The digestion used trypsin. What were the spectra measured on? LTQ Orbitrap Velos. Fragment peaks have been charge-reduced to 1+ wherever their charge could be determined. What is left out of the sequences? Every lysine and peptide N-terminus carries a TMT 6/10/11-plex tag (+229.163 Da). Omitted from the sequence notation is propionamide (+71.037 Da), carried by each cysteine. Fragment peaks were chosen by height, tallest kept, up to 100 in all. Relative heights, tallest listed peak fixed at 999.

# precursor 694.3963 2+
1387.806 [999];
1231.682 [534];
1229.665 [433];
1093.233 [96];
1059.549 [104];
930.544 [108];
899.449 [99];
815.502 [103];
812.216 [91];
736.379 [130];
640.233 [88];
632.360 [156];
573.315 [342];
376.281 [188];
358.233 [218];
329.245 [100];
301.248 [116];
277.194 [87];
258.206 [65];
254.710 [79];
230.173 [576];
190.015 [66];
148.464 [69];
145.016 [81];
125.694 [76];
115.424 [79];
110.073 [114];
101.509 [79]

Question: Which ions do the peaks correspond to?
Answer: 230.173 is whole tag | 301.248 is a1 | 329.245 is b1 | 376.281 is y1 | 573.315 is b3 | 736.379 is b4 | 815.502 is y4 | 899.449 is b5 | 1059.549 is y6 | 1387.806 is precursor

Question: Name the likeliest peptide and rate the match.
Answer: VEDYYLK
P(correct): 0.98

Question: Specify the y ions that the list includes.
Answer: y1, y4 and y6.

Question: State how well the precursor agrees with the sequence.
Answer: By calculation the m/z is 694.3973, which means an error of -1.5 ppm.